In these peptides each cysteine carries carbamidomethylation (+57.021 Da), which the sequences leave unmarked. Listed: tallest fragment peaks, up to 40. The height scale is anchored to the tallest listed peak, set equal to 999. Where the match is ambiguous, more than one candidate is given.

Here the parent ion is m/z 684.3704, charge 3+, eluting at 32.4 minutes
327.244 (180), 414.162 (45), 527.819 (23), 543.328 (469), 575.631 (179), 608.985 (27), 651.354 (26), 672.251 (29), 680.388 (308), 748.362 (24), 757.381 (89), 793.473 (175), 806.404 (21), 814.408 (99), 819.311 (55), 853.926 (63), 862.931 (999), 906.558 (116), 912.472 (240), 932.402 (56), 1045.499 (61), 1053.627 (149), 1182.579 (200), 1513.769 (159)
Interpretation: VKVPNSDEEFLLHPATVR, high
Elemental formula: C92H147N25O28; Monoisotopic mass: 2050.0847 Da; Error: +2.3 ppm; Share of listed intensity explained: 88%; Taxon: Arabidopsis thaliana
Matched peaks:
327.24,b3
414.16,internal-PNSD
543.33,y5
575.63,y15^3
651.35,y17^3
672.25,internal-PNSDEE
680.39,y6
757.38,y13^2
793.47,y7
814.41,y14^2
853.93,y15-H2O^2
862.93,y15^2
906.56,y8
912.47,y16^2
1053.63,y9
1513.77,y13

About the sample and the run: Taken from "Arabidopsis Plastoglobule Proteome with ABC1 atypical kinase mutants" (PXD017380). Sample species: Arabidopsis thaliana. Recorded for this sample: strain: Col-0; time: 2.5 weeks growth; medium: soil, 16 hour photoperiod. Proteins were cut into peptides with trypsin. The instrument in this experiment was Q Exactive.